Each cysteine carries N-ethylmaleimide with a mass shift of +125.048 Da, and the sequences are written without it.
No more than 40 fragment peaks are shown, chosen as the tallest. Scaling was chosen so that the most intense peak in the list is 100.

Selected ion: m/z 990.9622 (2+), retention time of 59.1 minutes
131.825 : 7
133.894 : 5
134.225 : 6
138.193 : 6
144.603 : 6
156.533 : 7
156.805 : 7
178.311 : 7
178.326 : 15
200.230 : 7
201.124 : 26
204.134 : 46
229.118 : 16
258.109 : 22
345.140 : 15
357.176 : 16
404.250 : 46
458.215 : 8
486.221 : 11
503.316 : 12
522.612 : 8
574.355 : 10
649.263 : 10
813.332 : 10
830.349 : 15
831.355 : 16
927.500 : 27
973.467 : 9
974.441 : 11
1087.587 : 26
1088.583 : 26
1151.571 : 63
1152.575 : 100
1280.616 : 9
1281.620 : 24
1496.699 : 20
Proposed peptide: DLQESQEPM(+15.99)FDAAVTVGK
Certainty: 0.99
Mods: oxidation on M9 | Error: -2.4 ppm | Bond coverage: 9 of 17 | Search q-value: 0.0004 | Measured neutral mass: 1979.910 Da | Order not shown by the fragments: D1-L2, S5-Q6, P8-A12, T15-V16, G17-K18
Identified fragments: 1151.571 = y11, 404.250 = y4, 204.134 = y2, 201.124 = a2, 258.109 = int(QE), 229.118 = b2, 357.176 = b3, 830.349 = b7, 345.140 = int(QES), 503.316 = y5, 486.221 = b4, 574.355 = y6, 649.263 = int(PM(+15.99)FDAA), 813.332 = b7-17, 1280.616 = y12

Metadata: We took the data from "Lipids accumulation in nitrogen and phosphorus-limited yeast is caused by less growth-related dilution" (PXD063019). Organisms in this study: Yarrowia lipolytica and Rhodotorula toruloides. Experimental condition: strain: IFO0880; material: cells; method: label-free data-dependent acquisition, Orbitrap Fusion Lumos. Digestion: trypsin. MS2 fragmentation method: HCD.